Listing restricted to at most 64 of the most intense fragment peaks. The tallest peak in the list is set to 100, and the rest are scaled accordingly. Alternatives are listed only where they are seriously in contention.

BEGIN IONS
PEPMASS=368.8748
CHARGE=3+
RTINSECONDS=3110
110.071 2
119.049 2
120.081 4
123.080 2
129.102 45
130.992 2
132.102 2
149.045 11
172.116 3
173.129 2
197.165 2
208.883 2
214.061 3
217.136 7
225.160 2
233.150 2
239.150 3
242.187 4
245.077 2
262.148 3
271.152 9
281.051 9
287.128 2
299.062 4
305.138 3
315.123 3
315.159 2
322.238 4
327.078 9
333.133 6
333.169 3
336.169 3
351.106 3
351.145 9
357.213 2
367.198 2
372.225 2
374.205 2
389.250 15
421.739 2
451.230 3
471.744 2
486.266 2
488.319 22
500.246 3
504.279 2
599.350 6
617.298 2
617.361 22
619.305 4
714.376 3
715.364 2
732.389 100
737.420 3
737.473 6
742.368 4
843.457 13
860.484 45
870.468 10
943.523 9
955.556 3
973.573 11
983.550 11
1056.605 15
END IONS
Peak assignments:
132.102  y1
217.136  a2
233.150  y2
242.187  internal LK
245.077  internal DE
357.213  internal LKD
372.225  y3-NH3
389.250  y3
421.739  y7-H2O 2+
486.266  internal EVRT
488.319  y4
500.246  internal DEVR
599.350  y5-H2O
617.298  b5
617.361  y5
714.376  y6-H2O
715.364  y6-NH3
732.389  y6
843.457  y7-NH3
860.484  y7
955.556  y8-H2O
973.573  y8
Candidate sequences: {"MLKDEVRTL": 0.99}
Modifications: none | Formula: C47H85N13O15S | Theoretical neutral mass: 1103.6009 Da | Share of listed intensity explained: 54% | Backbone bonds with an ion: 8 of 8 | Precursor neutral mass: 1103.603 Da | Residues whose order the peaks leave open: none

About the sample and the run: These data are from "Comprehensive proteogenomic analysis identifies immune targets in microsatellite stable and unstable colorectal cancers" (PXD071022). The sample was obtained from Homo sapiens. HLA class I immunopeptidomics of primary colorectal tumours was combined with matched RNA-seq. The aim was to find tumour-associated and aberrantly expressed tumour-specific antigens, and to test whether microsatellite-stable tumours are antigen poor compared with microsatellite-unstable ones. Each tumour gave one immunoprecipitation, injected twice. Sample conditions: material: primary tumor tissue (colon); clinical group: colorectal adenocarcinoma; extract: HLA class I peptides (W6/32 immunoprecipitation). Peptides analyzed as is, no protease digest. Data were collected on Orbitrap Ascend.